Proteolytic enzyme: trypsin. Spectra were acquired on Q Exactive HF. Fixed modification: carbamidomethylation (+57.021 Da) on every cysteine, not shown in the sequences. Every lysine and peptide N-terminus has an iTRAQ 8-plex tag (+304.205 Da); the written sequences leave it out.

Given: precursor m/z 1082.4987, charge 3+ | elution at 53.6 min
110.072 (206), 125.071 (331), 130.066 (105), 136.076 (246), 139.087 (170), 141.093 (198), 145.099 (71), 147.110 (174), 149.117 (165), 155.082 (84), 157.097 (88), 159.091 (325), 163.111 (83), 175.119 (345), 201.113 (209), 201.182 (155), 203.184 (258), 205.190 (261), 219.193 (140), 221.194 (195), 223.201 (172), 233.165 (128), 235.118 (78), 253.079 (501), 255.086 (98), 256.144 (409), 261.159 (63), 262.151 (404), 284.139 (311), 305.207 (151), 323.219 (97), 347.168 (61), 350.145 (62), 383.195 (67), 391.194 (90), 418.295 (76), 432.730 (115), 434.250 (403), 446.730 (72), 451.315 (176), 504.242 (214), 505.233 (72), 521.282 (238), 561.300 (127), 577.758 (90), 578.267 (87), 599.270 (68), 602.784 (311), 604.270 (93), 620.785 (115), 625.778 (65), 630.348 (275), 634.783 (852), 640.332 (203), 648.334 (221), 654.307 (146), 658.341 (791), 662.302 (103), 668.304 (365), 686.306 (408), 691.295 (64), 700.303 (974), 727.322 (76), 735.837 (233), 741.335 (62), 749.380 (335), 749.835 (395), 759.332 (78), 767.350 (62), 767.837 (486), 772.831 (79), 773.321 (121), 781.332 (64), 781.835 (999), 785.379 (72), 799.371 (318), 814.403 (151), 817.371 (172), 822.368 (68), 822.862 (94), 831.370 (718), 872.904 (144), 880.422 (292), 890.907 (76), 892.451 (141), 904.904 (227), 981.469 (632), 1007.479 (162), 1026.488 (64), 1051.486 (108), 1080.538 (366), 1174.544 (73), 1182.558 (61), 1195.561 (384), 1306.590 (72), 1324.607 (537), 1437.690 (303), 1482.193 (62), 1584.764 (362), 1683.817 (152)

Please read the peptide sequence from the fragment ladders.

The uncharged mass of the precursor at m/z 1082.4987 (3+) is 3244.474 Da.

Reading from the C-terminal end, the y series starts at water plus a proton (19.018):
y1 175.119: +156.101 = R
y2 262.151: +87.032 = S
y3 391.194: +129.043 = E
y5 561.300: +170.106 = a gap that could be A + V, or G + L/I
y6 648.334: +87.034 = S
y7 749.380: +101.046 = T
y8 880.422: +131.042 = M
y9 981.469: +101.047 = T
y10 1080.538: +99.069 = V
y11 1195.561: +115.023 = D
y12 1324.607: +129.046 = E
y13 1437.690: +113.083 = L/I
y14 1584.764: +147.074 = F
y15 1683.817: +99.053 = V
Between the last y ion and the whole peptide (MH+): 1561.66 = a gap, left open

b ions read from the N-terminal end; the starting point is a proton (1.007):
b1 434.250: +433.243 = E with the terminal +304.21
b2 521.282: +87.032 = S
b3 658.341: +137.059 = H
b5 892.451: +234.110 = a gap that could be A + Y, or F + S, or H + P
b6 1007.479: +115.028 = D

b 1007.479 plus y 1683.817 differs from the neutral mass plus two protons by 555.19 = a gap, left open

What the steps support is ESH<234.110>D<555.19>VFLEDVTMTS<170.106>ESR; they leave the rest open. Any L could be I.

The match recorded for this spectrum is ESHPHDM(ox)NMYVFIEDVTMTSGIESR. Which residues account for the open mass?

The gap of 234.110 is PH, calculated 234.112.
The gap of 555.19 is M(ox)NMY, calculated 555.182.
The gap of 170.106 is GI, calculated 170.106.
Whole peptide: calculated 3244.478 Da, measured 3244.474.

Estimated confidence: confident
Fragment matches:
- 175.119: y1
- 262.151: y2
- 391.194: y3
- 561.300: y5
- 648.334: y6
- 749.380: y7
- 880.422: y8
- 981.469: y9
- 1080.538: y10
- 1195.561: y11
- 1324.607: y12
- 1437.690: y13
- 1584.764: y14
- 1683.817: y15
- 434.250: b1
- 521.282: b2
- 658.341: b3
- 892.451: b5
- 446.730: b5++
- 1007.479: b6
- 504.242: b6++
- 577.758: b7++
- 634.783: b8++
- 700.303: b9++
- 781.835: b10++
- 831.370: b11++
- 904.904: b12++
- 1306.590: y12-H2O
- 640.332: b3-H2O
- 625.778: b8-H2O++
- 691.295: b9-H2O++
- 772.831: b10-H2O++
- 773.321: b10-NH3++
- 822.368: b11-H2O++
- 822.862: b11-NH3++
- 1174.544: b17-H2O++
- 630.348: a3
- 233.165: int. FI-CO
- 235.118: int. HP
- 261.159: int. FI
- 350.145: int. PHD
- 110.072: immonium H
- 136.076: immonium Y